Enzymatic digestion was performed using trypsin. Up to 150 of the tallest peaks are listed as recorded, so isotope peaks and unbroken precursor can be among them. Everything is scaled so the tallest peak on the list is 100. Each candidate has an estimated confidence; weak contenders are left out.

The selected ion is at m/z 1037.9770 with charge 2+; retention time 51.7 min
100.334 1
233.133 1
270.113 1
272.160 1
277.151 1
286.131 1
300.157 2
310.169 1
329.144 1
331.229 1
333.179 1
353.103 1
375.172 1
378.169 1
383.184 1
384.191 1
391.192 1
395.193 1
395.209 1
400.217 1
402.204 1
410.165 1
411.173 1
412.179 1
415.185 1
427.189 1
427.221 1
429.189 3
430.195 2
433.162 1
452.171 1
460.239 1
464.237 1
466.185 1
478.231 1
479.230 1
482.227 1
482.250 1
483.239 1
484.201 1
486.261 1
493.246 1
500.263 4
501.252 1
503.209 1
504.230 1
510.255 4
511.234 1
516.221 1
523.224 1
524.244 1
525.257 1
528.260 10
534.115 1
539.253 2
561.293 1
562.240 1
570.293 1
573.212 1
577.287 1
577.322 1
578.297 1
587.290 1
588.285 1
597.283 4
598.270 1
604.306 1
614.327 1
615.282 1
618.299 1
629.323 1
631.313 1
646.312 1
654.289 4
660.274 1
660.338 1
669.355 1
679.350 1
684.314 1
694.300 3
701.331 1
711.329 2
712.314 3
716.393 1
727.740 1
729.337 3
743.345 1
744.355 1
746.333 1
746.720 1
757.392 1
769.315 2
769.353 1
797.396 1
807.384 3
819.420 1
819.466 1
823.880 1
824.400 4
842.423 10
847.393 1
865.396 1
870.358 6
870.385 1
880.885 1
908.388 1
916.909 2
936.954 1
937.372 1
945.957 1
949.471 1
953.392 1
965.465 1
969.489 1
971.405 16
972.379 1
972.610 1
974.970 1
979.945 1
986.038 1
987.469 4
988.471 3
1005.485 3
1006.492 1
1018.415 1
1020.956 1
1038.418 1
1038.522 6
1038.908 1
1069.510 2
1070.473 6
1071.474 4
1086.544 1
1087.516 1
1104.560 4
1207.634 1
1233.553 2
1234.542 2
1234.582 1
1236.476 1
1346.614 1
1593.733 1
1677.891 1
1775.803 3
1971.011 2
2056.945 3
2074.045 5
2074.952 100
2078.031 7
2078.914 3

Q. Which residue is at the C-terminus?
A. Residue: arginine (R).

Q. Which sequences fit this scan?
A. ELGEVSNLYVTTDDGSYGR
ID confidence: 0.99

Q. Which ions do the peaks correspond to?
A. 272.16 a3; 300.16 b3; 378.17 y3-NH3; 395.21 y3; 429.19 b4; 430.20 EVSN internal; 478.23 SNLY internal; 482.23 y4; 510.26 b5-H2O; 528.26 b5; 539.25 y5; 597.28 b6-H2O; 654.29 y6; 711.33 b7-H2O; 712.31 b7-NH3; 729.34 b7; 769.32 y7; 823.88 y15++; 824.40 b8-H2O; 842.42 b8; 870.36 y8; 908.39 y17-NH3++; 916.91 y17++; 953.39 y9-H2O; 971.41 y9; 987.47 b9-H2O; 988.47 b9-H2O isotope; 1005.49 b9; 1006.49 b9 isotope; 1070.47 y10; 1071.47 y10 isotope; 1086.54 b10-H2O; 1087.52 b10-NH3; 1104.56 b10; 1233.55 y11; 1346.61 y12; 1593.73 b15; 1775.80 y16; 2074.95 p

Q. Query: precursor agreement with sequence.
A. The calculated m/z comes out at 1037.9818, for an error of -4.6 ppm.